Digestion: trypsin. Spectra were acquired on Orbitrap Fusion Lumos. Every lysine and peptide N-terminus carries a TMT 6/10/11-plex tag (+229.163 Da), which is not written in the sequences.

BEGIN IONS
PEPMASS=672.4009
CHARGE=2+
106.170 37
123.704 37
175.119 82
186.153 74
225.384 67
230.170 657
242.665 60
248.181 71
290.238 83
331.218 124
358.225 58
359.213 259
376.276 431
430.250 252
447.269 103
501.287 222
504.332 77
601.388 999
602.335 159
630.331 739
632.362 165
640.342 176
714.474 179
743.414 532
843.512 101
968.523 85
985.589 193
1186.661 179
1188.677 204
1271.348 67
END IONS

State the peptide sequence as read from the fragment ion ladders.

The precursor's neutral mass is 1342.787 Da, given m/z 672.4009 and charge 2+.

Series: y; read from: C-terminus; start: water plus a proton (19.018):
y1 376.276: +357.258 = K(+229.16)
y2 504.332: +128.056 = Q
y3 601.388: +97.056 = P
y4 714.474: +113.086 = L/I
y5 843.512: +129.038 = E
y7 985.589: +142.077 = possibly A + A
Between the last y ion and the whole peptide (MH+): 358.21 = E with the terminal +229.16

b ladder, starting at 1.007 for a proton, read from the N-terminus:
b1 359.213: +358.206 = E with the terminal +229.16
b2 430.250: +71.037 = A
b3 501.287: +71.037 = A
b4 630.331: +129.044 = E
b5 743.414: +113.083 = L/I
b7 968.523: +225.109 = a gap (could be P + Q, in either order)
What is left from the last b ion to MH+ less water: 357.26 = K(+229.16)

EAAELPQK matches; calculated mass 1342.786 Da. The masses do not tell L from I, so that choice is not read from the ladders.

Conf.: very strong
What each peak is:
230.170 → whole tag
331.218 → a1
359.213 → b1
376.276 → y1
430.250 → b2
501.287 → b3
504.332 → y2
601.388 → y3
602.335 → a4
630.331 → b4
714.474 → y4
743.414 → b5
843.512 → y5
968.523 → b7
985.589 → y7